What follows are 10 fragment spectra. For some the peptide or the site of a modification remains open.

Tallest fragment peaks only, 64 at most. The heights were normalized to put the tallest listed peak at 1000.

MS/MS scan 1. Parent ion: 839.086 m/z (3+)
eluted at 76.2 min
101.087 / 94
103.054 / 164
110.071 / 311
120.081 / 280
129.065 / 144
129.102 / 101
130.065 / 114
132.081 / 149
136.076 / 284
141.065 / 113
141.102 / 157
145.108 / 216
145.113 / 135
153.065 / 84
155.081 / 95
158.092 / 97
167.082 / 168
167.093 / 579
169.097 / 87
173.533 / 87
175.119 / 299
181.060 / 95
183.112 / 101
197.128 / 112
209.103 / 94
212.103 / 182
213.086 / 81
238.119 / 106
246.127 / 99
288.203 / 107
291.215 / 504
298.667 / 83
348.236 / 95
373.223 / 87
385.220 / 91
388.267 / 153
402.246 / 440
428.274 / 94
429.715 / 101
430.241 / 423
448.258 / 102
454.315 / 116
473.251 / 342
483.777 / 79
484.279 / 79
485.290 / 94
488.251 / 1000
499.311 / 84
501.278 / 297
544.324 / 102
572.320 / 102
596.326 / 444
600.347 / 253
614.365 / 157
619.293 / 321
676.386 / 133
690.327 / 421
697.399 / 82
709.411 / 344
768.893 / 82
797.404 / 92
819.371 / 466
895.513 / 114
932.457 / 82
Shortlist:
  (itraq4)-VEDMAELTC(cam)LNEASVLH(cam)NLR - strong, 90%
Calculated mass: 2514.2328 Da | Intensity explained: 41% | Order taken from the database: V1-E2, T8-E12, S14-V15
Marked peaks: 110.071 imm H; 158.092 y1-NH3; 175.119 y1; 288.203 y2; 298.667 y4 2+; 373.223 b2; 385.220 y3-NH3; 402.246 y3; 448.258 y7 2+; 483.777 y8 2+; 484.279 y8 2+ 13C; 488.251 b3; 596.326 y4; 619.293 b4; 690.327 b5; 709.411 y5; 819.371 b6; 895.513 y7; 932.457 b7

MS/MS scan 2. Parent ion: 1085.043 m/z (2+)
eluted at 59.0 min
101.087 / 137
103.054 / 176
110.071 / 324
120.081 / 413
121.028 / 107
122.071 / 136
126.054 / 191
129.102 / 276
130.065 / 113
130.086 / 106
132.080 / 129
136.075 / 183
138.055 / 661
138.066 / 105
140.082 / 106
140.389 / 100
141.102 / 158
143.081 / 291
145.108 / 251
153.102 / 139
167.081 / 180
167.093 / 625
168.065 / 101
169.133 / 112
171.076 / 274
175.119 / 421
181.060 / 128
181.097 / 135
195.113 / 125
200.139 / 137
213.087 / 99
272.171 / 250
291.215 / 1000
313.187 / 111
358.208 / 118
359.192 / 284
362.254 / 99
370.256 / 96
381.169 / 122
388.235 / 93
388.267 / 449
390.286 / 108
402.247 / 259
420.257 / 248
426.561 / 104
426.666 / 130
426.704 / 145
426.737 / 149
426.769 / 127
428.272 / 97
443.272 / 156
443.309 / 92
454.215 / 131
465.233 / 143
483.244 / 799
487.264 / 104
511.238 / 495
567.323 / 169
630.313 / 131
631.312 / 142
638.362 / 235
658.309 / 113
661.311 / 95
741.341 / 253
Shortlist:
  (itraq4)-DGH(cam)FTLFAPTNEAFEK(itraq4) - weak, 40%
Marked peaks: 110.071 imm H; 120.081 imm F; 145.108 intact tag; 291.215 y1; 402.247 y2-H2O; 420.257 y2; 483.244 a3; 511.238 b3; 567.323 y3; 630.313 a4; 638.362 y4; 658.309 b4; 741.341 b5-H2O

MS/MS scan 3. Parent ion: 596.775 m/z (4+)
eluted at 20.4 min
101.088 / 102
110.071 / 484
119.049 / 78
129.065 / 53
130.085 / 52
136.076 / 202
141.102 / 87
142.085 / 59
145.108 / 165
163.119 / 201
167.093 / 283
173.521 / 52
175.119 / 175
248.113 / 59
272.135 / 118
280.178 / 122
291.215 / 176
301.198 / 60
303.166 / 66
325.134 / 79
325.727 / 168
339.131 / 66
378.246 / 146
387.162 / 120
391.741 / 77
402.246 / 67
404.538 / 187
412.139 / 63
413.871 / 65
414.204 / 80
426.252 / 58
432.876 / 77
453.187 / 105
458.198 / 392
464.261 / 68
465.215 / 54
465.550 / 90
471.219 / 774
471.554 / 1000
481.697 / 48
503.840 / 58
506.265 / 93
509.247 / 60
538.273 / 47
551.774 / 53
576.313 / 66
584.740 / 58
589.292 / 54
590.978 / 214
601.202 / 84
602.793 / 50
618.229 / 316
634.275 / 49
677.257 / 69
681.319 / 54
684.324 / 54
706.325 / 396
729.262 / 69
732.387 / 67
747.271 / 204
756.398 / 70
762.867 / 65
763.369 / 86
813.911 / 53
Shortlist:
  (itraq4)-VHK(itraq4)EC(cam)C(cam)HGDLLEC(cam)ADD(-h2o)R - moderate, 75%
  (itraq4)-VHK(itraq4)EC(cam)C(cam)HGDLLEC(cam)AD(-h2o)DR - very weak, 15%
Marked peaks for the leading candidate: 110.071 imm H; 145.108 intact tag; 175.119 y1; 272.135 y2; 387.162 y3; 391.741 b4 2+; 413.871 b7 3+; 414.204 b7 3+ 13C; 432.876 b8 3+; 458.198 y4; 471.219 b9 3+; 471.554 b9 3+ 13C; 551.774 b6 2+; 601.202 y5-NH3; 618.229 y5; 706.325 b9 2+; 729.262 y6-H2O; 747.271 y6; 762.867 b10 2+; 763.369 b10 2+ 13C

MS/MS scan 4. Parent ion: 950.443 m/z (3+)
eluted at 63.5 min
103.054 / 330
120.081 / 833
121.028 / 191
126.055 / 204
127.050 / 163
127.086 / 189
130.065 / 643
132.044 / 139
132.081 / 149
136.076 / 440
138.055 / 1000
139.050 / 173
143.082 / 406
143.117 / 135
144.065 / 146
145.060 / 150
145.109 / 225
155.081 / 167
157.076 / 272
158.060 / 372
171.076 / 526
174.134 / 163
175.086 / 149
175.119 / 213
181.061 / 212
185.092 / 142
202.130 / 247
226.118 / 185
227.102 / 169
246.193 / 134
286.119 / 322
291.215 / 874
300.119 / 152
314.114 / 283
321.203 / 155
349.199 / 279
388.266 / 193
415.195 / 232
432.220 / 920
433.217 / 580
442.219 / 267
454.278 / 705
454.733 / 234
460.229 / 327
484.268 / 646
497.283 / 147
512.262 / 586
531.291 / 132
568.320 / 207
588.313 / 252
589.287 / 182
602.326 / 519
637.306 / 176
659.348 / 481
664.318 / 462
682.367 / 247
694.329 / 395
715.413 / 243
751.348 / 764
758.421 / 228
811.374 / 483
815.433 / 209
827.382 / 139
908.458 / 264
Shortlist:
  (itraq4)-GFYPSDISVEWESN(deam)GQPENNYK(itraq4) - moderate, 80%
Marked peaks: 120.081 imm F; 136.076 imm Y; 145.109 intact tag; 174.134 a1; 202.130 b1; 291.215 y1; 300.119 PSD internal; 321.203 a2; 349.199 b2; 415.195 VEW internal; 454.278 y2; 454.733 y6 2+; 484.268 a3; 512.262 b3; 568.320 y3; 682.367 y4; 811.374 b6; 908.458 y6

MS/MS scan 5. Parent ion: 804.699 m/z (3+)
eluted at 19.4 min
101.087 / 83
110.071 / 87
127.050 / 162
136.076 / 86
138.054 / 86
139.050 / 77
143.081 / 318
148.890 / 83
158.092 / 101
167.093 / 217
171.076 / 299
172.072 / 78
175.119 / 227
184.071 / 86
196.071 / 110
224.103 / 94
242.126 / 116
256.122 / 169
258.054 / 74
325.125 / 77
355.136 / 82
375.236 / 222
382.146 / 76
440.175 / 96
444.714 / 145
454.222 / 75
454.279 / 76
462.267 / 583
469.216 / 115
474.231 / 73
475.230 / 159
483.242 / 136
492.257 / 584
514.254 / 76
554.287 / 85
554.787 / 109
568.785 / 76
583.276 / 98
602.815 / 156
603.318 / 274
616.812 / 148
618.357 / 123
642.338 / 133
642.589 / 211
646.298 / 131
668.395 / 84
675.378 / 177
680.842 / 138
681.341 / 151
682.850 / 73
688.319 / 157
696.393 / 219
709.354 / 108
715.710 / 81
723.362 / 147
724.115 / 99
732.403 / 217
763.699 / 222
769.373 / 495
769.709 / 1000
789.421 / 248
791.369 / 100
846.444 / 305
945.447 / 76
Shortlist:
  (itraq4)-HYSSSRSGGGGGGGGC(cam)GGGGGVSSLR at M+1 - strong, 90%
Calculated mass: 2410.0914 Da | Intensity explained: 28% | Order taken from the database: H1-S7, G14-C16, G21-V22, S24-L25
Marked peaks: 110.071 imm H; 136.076 imm Y; 158.092 y1-NH3; 172.072 GGG internal; 175.119 y1; 375.236 y3; 462.267 y4; 475.230 b7 2+; 514.254 b3-H2O; 618.357 y6; 646.298 b13 2+; 675.378 y7; 688.319 b5-H2O; 732.403 y8; 789.421 y9; 846.444 y10

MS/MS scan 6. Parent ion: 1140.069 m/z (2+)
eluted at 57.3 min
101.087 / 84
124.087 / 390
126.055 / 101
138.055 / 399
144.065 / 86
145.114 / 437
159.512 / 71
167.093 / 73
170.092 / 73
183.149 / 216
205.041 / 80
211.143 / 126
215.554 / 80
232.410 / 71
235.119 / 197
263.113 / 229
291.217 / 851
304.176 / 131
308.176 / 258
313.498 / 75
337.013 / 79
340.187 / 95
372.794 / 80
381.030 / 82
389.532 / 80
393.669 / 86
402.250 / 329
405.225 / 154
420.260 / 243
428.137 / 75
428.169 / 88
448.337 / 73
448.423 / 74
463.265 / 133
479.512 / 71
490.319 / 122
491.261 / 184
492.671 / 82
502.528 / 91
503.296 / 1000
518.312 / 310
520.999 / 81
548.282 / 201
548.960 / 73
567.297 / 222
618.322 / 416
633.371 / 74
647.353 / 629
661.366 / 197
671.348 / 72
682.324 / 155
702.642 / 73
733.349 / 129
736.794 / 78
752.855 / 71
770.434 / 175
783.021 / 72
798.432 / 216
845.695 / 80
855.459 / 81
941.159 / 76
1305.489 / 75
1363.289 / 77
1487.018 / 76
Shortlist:
  (itraq4)-YPIE(me)HGIITNWDDM(ox)EK(itraq4) - moderate, 80%
Marked peaks: 291.217 y1; 308.176 b1; 402.250 y2-H2O; 405.225 b2; 420.260 y2; 490.319 a3; 491.261 PIE(me)H internal; 503.296 y3-CH4SO; 518.312 b3; 548.282 PIE(me)HG internal; 567.297 y3; 618.322 y4-CH4SO; 661.366 b4; 682.324 y4; 733.349 y5-CH4SO; 770.434 a5; 798.432 b5; 855.459 b6

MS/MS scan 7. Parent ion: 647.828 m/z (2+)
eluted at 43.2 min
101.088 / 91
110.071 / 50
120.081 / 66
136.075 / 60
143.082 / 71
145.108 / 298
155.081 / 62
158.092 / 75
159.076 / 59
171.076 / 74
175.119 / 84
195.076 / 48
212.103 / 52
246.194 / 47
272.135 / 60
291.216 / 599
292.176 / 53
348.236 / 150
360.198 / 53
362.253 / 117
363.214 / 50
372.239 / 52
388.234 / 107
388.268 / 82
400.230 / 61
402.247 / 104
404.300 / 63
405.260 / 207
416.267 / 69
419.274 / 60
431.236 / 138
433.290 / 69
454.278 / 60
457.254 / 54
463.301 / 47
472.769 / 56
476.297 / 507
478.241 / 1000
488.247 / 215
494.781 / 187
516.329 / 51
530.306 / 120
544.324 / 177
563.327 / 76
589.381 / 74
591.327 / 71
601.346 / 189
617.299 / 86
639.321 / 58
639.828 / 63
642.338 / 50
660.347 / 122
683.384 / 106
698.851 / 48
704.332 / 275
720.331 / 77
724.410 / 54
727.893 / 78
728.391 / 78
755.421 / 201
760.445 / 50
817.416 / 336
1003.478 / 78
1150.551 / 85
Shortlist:
  (itraq4)-FADLSE(cam)AANR - strong, 90%
Calculated mass: 1293.6435 Da | Intensity explained: 38% | Order taken from the database: A8-N9
Marked peaks: 120.081 imm F; 145.108 intact tag; 158.092 y1-NH3; 175.119 y1; 272.135 y2-NH3; 292.176 b1; 360.198 y3; 363.214 b2; 431.236 y4; 478.241 b3; 563.327 a4; 591.327 b4; 617.299 y5; 639.321 prec-NH3 2+; 639.828 prec-NH3 2+ 13C; 660.347 b5-H2O; 704.332 y6; 817.416 y7; 1003.478 y9

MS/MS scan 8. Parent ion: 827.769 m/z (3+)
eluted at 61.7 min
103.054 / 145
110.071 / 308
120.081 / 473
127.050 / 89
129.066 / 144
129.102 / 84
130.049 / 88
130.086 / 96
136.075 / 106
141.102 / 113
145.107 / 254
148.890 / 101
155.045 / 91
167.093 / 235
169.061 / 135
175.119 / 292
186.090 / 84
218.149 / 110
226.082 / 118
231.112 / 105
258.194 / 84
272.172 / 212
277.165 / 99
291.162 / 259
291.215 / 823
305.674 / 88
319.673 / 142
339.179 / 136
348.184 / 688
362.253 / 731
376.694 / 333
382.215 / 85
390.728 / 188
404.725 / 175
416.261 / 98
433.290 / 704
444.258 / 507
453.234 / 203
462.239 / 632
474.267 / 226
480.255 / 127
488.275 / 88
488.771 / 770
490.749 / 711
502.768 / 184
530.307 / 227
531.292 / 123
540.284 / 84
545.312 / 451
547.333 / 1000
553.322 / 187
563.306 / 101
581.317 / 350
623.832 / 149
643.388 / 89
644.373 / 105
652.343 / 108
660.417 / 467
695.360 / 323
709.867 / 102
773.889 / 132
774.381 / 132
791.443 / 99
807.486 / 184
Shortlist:
  (itraq4)-LGEHNID(-h2o)VLEGNEQFINAAK(itraq4) - moderate, 80%
  (itraq4)-LGEHNIDVLE(-h2o)GNEQFINAAK(itraq4) - very weak, 5%
Marked peaks for the leading candidate: 110.071 imm H; 120.081 imm F; 258.194 b1; 291.162 b4 2+; 291.215 y1; 339.179 b5-H2O 2+; 348.184 b5 2+; 362.253 y2; 404.725 b6 2+; 416.261 a3; 433.290 y3; 444.258 b3; 453.234 b7 2+; 502.768 b8 2+; 530.307 y4-NH3; 547.333 y4; 553.322 a4; 563.306 b4-H2O; 581.317 b4; 623.832 b10 2+; 643.388 y5-NH3; 652.343 b11 2+; 660.417 y5; 695.360 b5; 773.889 b13 2+; 807.486 y6

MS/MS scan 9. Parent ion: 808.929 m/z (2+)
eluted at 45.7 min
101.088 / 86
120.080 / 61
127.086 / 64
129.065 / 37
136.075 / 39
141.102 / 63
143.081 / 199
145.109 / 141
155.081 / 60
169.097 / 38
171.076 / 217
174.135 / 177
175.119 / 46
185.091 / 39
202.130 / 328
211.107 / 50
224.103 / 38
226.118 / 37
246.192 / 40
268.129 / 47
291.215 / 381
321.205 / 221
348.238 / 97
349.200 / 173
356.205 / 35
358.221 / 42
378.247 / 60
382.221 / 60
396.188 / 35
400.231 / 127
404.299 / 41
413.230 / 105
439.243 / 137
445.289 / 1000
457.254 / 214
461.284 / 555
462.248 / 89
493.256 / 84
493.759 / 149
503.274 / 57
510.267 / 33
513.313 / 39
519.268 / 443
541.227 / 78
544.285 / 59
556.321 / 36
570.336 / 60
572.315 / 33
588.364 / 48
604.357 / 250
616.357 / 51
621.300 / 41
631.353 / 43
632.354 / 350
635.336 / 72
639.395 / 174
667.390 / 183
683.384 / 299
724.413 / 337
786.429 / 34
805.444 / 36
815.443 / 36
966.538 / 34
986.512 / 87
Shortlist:
  (itraq4)-GFP(ox)GLP(ox)GPSGEPGK(itraq4) - moderate, 70%
  (itraq4)-GFP(ox)GLPGP(ox)SGEPGK(itraq4) - very weak, 5%
Marked peaks for the leading candidate: 120.080 imm F; 127.086 GP-CO internal; 143.081 P(ox)G-CO internal; 145.109 intact tag; 155.081 GP internal; 171.076 P(ox)G internal; 174.135 a1; 185.091 PS internal; 202.130 b1; 268.129 P(ox)GP internal; 291.215 y1; 321.205 a2; 348.238 y2; 349.200 b2; 445.289 y3; 462.248 b3; 493.256 y9 2+; 519.268 b4; 541.227 P(ox)GPSGE internal; 556.321 y4-H2O; 604.357 a5; 631.353 y5; 632.354 b5; 815.443 y7; 986.512 b9

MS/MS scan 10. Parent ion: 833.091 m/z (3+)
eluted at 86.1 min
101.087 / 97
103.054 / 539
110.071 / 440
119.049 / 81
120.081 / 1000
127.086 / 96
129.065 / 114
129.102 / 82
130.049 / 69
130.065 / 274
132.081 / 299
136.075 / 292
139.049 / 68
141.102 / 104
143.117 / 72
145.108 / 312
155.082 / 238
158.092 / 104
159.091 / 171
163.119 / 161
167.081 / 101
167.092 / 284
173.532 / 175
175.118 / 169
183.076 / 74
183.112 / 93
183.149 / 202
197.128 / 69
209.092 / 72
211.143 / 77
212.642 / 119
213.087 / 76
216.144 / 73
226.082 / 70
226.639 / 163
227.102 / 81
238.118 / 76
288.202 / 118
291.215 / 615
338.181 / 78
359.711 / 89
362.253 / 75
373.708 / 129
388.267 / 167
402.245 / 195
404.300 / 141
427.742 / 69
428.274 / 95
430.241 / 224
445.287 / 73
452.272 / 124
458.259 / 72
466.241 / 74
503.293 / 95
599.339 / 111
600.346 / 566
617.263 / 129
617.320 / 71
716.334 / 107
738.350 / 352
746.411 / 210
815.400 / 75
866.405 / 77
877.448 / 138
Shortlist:
  (itraq4)-LH(cam)FFMPGFAPLTAQGSQQYR - weak, 40%
Marked peaks: 110.071 imm H; 120.081 imm F; 136.075 imm Y; 145.108 intact tag; 158.092 y1-NH3; 175.118 y1; 226.639 b2 2+; 338.181 y2; 373.708 b4 2+; 452.272 b2; 466.241 y3; 599.339 b3; 738.350 y6; 746.411 b4; 866.405 y7; 877.448 b5

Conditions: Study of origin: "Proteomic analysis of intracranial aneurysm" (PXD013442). The origin of the sample is Homo sapiens. Experimental condition: material: brain vessel tissue; groups in itraq mix: control and three intracranial aneurysm subgroups (pooled). The proteins had been digested by trypsin. Instrument and fragmentation method: LTQ Orbitrap, HCD.